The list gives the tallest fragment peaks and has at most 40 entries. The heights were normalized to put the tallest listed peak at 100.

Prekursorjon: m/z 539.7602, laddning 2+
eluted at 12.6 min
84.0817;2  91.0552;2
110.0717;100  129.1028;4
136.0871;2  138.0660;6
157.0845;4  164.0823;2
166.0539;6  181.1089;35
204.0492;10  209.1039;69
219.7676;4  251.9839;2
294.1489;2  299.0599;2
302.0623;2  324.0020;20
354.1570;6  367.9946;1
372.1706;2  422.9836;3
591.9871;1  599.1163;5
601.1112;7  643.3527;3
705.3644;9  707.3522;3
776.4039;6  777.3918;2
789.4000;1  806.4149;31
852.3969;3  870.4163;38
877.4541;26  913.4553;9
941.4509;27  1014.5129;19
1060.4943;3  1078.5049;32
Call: HAYQREKM[Oxidation]
How sure: 0.99
Close rivals: n/a
Modifications: oxidation on M8
Formula: C45H71N15O14S
Precursor mass error: +3.0 ppm
From protein: Trichoplein keratin filament-binding protein (TCHP, Q9BT92)
Residues: 65-72
Observed mass: 1077.506 Da
Residues whose order the peaks leave open: Q4-E6
Explained peaks:
84.0817 imm(K-17)
110.0717 imm(H)
166.0539 y1
181.1089 a2
209.1039 b2
294.1489 y2
354.1570 b3-18
372.1706 b3
643.3527 y5-64
707.3522 y5
806.4149 y6-64
870.4163 y6
877.4541 y7-64
941.4509 y7

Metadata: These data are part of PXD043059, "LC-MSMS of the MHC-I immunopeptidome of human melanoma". Biological source: Homo sapiens. Experimental condition: extract: MHC class I immunoprecipitated peptides. The peptides were not produced by a protease digestion step. Acquisition instrument: orbitrap.